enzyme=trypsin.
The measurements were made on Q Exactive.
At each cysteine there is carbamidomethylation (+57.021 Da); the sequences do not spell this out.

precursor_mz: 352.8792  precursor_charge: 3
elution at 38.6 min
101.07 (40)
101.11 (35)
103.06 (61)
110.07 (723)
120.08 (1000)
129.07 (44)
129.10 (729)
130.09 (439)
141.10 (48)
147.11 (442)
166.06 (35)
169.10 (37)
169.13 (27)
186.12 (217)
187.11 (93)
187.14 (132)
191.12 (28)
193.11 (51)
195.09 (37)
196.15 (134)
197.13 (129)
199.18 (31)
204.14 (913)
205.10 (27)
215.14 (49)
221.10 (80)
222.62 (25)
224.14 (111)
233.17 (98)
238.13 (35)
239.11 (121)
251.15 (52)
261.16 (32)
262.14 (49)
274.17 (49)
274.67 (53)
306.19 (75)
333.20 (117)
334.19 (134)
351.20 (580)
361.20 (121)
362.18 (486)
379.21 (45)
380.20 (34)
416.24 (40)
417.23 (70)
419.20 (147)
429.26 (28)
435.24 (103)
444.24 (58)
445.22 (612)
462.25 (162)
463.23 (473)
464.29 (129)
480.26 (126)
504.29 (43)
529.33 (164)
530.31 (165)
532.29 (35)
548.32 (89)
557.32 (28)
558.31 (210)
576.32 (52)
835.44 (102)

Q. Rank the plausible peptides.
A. QIHTILFGK - 0.99

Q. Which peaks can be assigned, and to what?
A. a1 101.07 | K immonium 101.11 | H immonium 110.07 | F immonium 120.08 | y1-H2O 129.10 | y1-NH3 130.09 | y1 147.11 | y2-H2O 186.12 | y2-NH3 187.11 | internal-TI-CO 187.14 | internal-TI-H2O 197.13 | y2 204.14 | internal-FG 205.10 | internal-TI 215.14 | internal-HT-H2O 221.10 | b2-H2O 224.14 | internal-LF-CO 233.17 | internal-HT 239.11 | internal-IH 251.15 | internal-LF 261.16 | y3 351.20 | b3-H2O 361.20 | b3-NH3 362.18 | b3 379.21 | b4-H2O 462.25 | b4-NH3 463.23 | y4 464.29 | b4 480.26 | b5-NH3 576.32

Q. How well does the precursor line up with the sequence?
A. That is an error of +2.8 ppm, since the calculated m/z is 352.8782.

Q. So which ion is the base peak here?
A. For m/z 120.08, the assignment is F immonium: the immonium ion of phenylalanine.

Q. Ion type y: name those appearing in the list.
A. y1, y2, y3 and y4.

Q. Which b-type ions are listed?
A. b3 and b4.